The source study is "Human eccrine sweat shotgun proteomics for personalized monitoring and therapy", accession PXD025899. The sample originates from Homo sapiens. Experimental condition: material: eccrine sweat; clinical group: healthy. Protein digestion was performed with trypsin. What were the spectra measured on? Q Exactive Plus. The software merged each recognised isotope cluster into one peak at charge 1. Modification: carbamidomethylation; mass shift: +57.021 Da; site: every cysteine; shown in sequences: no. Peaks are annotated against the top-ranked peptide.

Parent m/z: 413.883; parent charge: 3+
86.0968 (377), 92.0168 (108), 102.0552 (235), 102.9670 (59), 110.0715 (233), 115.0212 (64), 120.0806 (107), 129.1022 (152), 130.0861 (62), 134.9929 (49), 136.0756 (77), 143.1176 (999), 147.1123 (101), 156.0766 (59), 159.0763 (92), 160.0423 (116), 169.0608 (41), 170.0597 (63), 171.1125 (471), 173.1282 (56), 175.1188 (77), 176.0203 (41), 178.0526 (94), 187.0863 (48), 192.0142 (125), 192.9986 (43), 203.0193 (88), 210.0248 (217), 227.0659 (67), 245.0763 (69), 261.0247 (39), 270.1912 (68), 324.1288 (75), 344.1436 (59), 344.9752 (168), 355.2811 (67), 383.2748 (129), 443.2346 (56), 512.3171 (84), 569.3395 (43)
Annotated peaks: 86.0968 (L/I immonium) | 102.0552 (E immonium) | 110.0715 (H immonium) | 270.1912 (b2) | 355.2811 (a3) | 383.2748 (b3) | 512.3171 (b4) | 569.3395 (b5)
Sequences that fit:
  RLLEGEDAHLS: uncertain